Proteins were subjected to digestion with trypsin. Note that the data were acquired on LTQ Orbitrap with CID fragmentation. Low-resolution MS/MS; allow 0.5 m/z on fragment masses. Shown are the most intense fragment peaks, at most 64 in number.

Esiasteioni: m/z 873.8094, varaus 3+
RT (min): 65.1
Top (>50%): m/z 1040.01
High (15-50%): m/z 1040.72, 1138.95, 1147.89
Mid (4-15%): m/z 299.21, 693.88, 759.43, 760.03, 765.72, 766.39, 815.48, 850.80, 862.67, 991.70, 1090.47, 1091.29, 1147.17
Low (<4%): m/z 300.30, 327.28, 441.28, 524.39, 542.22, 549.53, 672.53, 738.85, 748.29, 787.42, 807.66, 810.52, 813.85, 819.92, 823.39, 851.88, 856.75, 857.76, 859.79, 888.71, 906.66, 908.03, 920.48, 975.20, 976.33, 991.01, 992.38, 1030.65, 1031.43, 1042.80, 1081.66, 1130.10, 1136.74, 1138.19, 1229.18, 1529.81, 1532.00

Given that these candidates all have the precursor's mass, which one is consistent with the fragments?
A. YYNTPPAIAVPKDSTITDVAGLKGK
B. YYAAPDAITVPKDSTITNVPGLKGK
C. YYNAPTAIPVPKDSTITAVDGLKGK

Chosen: A (YYNTPPAIAVPKDSTITDVAGLKGK). The counts of b and y ions that match are 18 for A, 3 for B and 11 for C.

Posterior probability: 0.99
Identified fragments:
ion	m/z
y7	672.53
y15^2	765.72
y17^2	850.80
y20^2	991.01
y21^2	1040.01
y21^3	693.88
y23^2	1147.17
b2	327.28
b3	441.28
b4	542.22
b14^2	759.43
b4-18	524.39
a2	299.21
y22^2 or b10	1090.47